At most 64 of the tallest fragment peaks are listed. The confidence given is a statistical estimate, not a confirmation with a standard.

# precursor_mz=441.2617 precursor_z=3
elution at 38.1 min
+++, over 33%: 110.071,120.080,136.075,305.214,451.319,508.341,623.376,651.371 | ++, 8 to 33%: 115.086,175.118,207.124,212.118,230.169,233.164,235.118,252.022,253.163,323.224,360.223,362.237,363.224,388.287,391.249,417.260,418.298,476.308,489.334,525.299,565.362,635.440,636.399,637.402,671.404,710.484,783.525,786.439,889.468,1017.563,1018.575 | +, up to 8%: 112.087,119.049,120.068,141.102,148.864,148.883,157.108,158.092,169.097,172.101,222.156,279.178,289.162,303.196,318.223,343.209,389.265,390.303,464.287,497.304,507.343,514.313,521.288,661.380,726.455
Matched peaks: a5 = 623.376, Y immonium = 136.075, F immonium = 120.080, y2 = 508.341, H immonium = 110.071, b5 = 651.371, whole tag = 305.214, y1 = 451.319, b3 = 417.260, a2 = 233.164, y3 = 671.404, b4 = 514.313, a3 = 389.265, R-NH3 immonium = 112.087
Call: FLRPHYGK[TMTpro]
Confidence in the match: 98%
Also possible: none
Bond coverage: 5 of 7
Protein: 26S proteasome non-ATPase regulatory subunit 2 (Psmd2, Q8VDM4)
Stretches of unproven order: F1-R3

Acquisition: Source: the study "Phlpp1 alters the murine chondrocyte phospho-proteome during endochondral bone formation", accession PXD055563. Taxon: Mus musculus. Experimental condition: material: chondrocytes; extract: total protein (unenriched); fraction: 02. Proteins were cut into peptides with trypsin. Data were collected on Orbitrap Fusion Lumos.